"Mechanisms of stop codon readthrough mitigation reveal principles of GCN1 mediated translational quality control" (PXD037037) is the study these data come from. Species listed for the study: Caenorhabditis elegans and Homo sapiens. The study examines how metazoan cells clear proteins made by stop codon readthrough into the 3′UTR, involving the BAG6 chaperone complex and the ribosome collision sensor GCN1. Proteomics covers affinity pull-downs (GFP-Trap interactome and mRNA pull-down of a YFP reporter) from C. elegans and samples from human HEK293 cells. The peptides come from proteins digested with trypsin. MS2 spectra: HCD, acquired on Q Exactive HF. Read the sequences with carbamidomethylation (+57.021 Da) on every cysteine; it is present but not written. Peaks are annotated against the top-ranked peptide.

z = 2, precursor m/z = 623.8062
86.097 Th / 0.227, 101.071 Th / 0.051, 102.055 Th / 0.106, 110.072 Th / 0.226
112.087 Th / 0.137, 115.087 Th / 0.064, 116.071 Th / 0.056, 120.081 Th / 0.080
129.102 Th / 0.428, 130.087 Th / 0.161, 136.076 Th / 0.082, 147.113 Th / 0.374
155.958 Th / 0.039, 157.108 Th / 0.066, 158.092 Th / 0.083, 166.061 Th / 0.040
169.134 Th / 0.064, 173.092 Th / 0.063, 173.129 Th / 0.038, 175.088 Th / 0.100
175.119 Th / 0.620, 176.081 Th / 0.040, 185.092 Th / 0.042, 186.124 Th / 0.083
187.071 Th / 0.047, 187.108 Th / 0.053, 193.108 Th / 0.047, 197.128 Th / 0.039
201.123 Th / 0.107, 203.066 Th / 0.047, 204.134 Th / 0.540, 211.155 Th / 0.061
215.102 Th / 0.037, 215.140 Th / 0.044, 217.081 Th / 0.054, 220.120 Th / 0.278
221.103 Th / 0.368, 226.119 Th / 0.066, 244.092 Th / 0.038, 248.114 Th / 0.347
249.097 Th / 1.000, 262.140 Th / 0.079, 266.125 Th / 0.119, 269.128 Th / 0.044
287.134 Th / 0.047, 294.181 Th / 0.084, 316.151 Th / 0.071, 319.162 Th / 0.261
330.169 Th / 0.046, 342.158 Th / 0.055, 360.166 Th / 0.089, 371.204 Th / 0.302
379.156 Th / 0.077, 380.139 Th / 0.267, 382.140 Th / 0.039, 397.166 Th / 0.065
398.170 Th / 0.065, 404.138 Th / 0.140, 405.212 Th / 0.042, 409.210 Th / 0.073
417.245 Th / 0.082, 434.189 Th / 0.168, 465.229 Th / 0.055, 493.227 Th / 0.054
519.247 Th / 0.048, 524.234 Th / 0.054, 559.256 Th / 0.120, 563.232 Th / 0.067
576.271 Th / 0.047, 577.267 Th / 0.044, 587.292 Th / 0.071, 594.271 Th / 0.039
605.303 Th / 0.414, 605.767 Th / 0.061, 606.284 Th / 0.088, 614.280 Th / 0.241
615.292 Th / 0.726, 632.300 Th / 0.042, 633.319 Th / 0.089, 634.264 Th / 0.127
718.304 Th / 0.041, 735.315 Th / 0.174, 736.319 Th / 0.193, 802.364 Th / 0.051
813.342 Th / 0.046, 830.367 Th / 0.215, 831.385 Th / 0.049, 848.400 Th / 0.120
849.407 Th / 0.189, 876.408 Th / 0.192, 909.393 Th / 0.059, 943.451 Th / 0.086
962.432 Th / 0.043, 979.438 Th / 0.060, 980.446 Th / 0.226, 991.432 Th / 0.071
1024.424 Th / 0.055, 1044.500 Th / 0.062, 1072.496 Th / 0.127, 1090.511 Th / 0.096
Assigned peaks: L/I immonium (86.097), E immonium (102.055), R-NH3 immonium (112.087), y1-H2O (157.108), y1-NH3 (158.092), y1 (175.119), y2-NH3 (287.134), internal-SEL (330.169), b6-H2O^2+ (342.158), b3 (371.204), y3 (417.245), prec-NH3^2+ (615.292), y5 (633.319), b7-NH3 (813.342), b7 (830.367), y7 (876.408), b8 (943.451), y8 (991.432), a9 (1044.500), b9 (1072.496), y9 (1090.511)
Likeliest peptide: RVDNESELER
Probability correct: 99%
Modified residues: none
Matched intensity: 26%
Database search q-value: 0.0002
Source protein: COA8 family protein Y39B6A.34, mitochondrial (Y39B6A.34, Q8MYM9)
Neutral mass: 1245.598 Da
Stretches of unproven order: N4-E5, S6-E7
Further peaks fit a co-eluting peptide: QHMLTAEDDGK [z=2] - y1 (147.113), y2 (204.134), b2 (266.125), y3 (319.162), b3 (397.166), y4 (434.189), y5 (563.232), y7 (735.315), y8 (848.400), y9 (979.438)